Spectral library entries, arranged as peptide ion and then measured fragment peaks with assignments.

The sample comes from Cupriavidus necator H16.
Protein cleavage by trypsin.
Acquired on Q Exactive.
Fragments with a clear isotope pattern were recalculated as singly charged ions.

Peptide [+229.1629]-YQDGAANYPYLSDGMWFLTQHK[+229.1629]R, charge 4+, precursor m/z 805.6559
110.07 : 0.15 (H immonium)
120.08 : 0.09 (F immonium)
136.08 : 1.00 (Y immonium)
159.09 : 0.14 (W immonium)
173.15 : 0.08
175.12 : 0.22 (y1)
186.09 : 0.12 (AN internal)
230.17 : 0.38 (cleaved tag)
233.13 : 0.38 (YP-28 internal)
261.12 : 0.32 (YP internal)
374.21 : 0.06 (PYL internal)
376.28 : 0.11
393.23 : 0.06 (b1)
440.23 : 0.07
490.32 : 0.07
521.29 : 0.07 (b2)
588.28 : 0.10
636.32 : 0.29 (b3)
648.39 : 0.09
687.35 : 0.14
693.34 : 0.32 (b4)
736.38 : 0.12 (a5)
764.38 : 0.57 (b5)
791.97 : 0.07
814.56 : 0.12
835.42 : 0.40 (b6)
898.54 : 0.10 (y5)
921.47 : 0.07 (a7)
949.46 : 0.71 (b7)
958.47 : 0.06
1011.62 : 0.08 (y6)
1040.65 : 0.13
1084.53 : 0.07 (a8)
1112.52 : 0.42 (b8)
1158.70 : 0.19 (y7)
1168.71 : 0.09
1267.78 : 0.07
1344.77 : 0.20 (y8)
1483.86 : 0.12
1532.84 : 0.61 (y10)
1610.00 : 0.35
1647.87 : 0.16 (y11)
1697.01 : 0.07
1734.90 : 0.59 (y12)
1847.98 : 0.38 (y13)
2011.05 : 0.26 (y14)
2050.08 : 0.14
2090.07 : 0.09 (y15-18)
2108.10 : 0.62 (y15)
2972.51 : 0.06
2990.53 : 0.10
3003.54 : 0.15
3020.55 : 0.27
3047.56 : 0.06
3064.58 : 0.20
3115.63 : 0.24
3128.63 : 0.09
3140.63 : 0.07
3145.67 : 0.19
3158.66 : 0.51
3175.67 : 0.76
3189.70 : 0.10
3201.69 : 0.23
3219.70 : 0.58
ID confidence: confident